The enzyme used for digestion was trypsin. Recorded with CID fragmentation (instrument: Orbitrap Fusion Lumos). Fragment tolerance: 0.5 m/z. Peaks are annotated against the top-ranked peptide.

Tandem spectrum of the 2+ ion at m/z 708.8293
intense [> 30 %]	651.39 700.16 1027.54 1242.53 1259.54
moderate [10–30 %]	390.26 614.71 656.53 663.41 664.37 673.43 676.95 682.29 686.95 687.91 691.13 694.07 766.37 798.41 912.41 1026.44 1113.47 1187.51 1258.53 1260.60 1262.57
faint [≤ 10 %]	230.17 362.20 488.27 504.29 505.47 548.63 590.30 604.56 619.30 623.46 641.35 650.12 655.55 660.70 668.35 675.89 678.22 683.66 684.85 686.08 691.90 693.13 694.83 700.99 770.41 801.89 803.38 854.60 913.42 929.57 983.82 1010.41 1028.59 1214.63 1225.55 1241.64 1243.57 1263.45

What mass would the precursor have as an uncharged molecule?
Result 1415.644 Da; calc: (m/z − 1.00728) × 2.

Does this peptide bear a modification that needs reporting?
Yes. Reportable: a TMT 6/10/11-plex tag on the N-terminus and carbamidomethylation on C1.

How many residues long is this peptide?
Number of residues: 9.

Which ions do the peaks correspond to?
[(619.30, "y5"), (766.37, "y6"), (913.42, "y7"), (1027.54, "y8"), (390.26, "b1"), (504.29, "b2"), (651.39, "b3"), (798.41, "b4"), (912.41, "b5"), (1026.44, "b6"), (1113.47, "b7"), (1242.53, "b8"), (488.27, "y4-NH3"), (1010.41, "y8-NH3"), (1225.55, "b8-NH3"), (362.20, "a1"), (623.46, "a3"), (770.41, "a4"), (1214.63, "a8"), (700.16, "parent-H2O²⁺"), (1028.59, "y8 iso1"), (1243.57, "b8 iso1")]

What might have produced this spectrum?
[TMT6plex]-C[Carbamidomethyl]NFFNNSER (prob. 99%)

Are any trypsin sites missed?
No site was missed.

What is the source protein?
Cleavage and polyadenylation specificity factor subunit 1 (CPSF1, Q10570), residues 20 to 28.

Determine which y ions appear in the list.
y5, y6, y7 and y8.